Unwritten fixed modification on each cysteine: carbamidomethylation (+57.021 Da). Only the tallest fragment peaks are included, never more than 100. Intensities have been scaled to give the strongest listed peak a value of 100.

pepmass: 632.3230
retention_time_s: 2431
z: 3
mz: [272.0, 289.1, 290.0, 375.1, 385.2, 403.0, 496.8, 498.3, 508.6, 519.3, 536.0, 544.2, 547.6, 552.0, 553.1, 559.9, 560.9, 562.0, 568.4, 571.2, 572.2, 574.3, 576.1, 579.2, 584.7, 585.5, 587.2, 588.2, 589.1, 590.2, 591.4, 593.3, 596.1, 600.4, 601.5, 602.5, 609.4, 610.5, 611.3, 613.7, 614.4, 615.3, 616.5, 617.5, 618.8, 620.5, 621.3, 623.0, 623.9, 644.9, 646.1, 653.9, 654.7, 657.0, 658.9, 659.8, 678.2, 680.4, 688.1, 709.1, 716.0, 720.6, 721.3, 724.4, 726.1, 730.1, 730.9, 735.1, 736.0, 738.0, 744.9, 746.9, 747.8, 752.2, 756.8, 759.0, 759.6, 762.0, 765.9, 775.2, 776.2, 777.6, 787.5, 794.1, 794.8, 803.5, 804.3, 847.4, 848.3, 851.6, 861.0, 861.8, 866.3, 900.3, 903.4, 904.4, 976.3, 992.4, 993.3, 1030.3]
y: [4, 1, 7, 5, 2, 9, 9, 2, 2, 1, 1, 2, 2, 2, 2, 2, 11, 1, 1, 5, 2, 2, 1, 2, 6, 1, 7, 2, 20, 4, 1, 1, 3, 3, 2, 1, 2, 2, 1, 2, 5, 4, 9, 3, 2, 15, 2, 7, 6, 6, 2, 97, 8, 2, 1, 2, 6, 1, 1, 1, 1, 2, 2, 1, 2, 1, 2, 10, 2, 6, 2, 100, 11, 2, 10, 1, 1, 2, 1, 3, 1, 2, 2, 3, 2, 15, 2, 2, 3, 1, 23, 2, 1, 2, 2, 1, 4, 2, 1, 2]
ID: (ac)-MAASWRLHCNQPLLR
Conf.: firm, 98%
Next best: nothing close
Modified residues: acetylation on the N-terminus | Matched intensity: 47% | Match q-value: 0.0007 | Residues the ladder does not order: M1-S4, R6-L14
Peak labels:
653.9 y10²⁺
746.9 y11²⁺
403.0 b4
589.1 b5
861.0 b14²⁺
571.2 b5-H2O
572.2 b5-H2O isotope
590.2 b5 isotope

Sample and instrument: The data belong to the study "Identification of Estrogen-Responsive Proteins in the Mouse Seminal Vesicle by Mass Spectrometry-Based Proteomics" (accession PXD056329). Sample: Mus musculus. Sample details: strain: CD-1; material: seminal vesicle; health: orchidectomized; treatment: vehicle (corn oil); time: 5 days daily injection, 24 h after last dose. The peptides come from proteins digested with trypsin. Which instrument? LTQ Orbitrap Velos. Fragment masses are of low resolution, good to about 0.5 m/z.